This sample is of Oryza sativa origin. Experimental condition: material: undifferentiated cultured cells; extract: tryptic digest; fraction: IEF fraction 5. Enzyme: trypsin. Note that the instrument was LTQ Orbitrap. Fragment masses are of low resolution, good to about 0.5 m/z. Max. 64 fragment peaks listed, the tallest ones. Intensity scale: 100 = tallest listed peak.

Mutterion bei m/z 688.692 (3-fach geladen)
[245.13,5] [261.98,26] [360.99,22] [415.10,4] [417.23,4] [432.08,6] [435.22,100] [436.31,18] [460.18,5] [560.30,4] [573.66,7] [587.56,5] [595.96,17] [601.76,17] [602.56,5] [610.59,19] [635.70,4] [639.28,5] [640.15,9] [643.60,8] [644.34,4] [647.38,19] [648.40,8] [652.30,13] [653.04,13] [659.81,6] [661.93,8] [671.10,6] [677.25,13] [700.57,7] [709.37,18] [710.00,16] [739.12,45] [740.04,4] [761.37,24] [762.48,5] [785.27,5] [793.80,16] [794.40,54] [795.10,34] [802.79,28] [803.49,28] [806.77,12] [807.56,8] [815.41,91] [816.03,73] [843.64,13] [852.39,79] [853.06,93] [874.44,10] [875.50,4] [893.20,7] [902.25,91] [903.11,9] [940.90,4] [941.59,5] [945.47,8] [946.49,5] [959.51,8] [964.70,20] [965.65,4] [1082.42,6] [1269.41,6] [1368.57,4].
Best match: FNVVQTGVHHALNPDPYR (99%)
Mods: none; Calculated mass: 2063.0337 Da; Intensity explained: 59%; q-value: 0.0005; Measured neutral mass: 2063.054 Da; Residues the ladder does not order: F1-N2, T6-G7, P14-D15, P16-R18
Peak annotations: {"b2-NH3": 245.13, "b2": 261.98, "b3": 360.99, "y3-H2O": 417.23, "y3": 435.22, "y3 M+1": 436.31, "b4": 460.18, "b11 2+": 595.96, "y10 2+": 610.59, "y5": 647.38, "y5 M+1": 648.40, "b12 2+": 652.30, "y11 2+": 659.81, "b13-H2O 2+": 700.57, "b13 2+": 709.37, "y13 2+": 739.12, "y6": 761.37, "y6 M+1": 762.48, "y14-H2O 2+": 793.80, "y14 2+": 802.79, "b15-H2O 2+ or b15-NH3 2+": 806.77, "b15 2+": 815.41, "y15-H2O 2+": 843.64, "y15 2+": 852.39, "y7": 874.44, "y7 M+1": 875.50, "y16 2+": 902.25, "y8": 945.47, "y8 M+1": 946.49, "y9": 1082.42}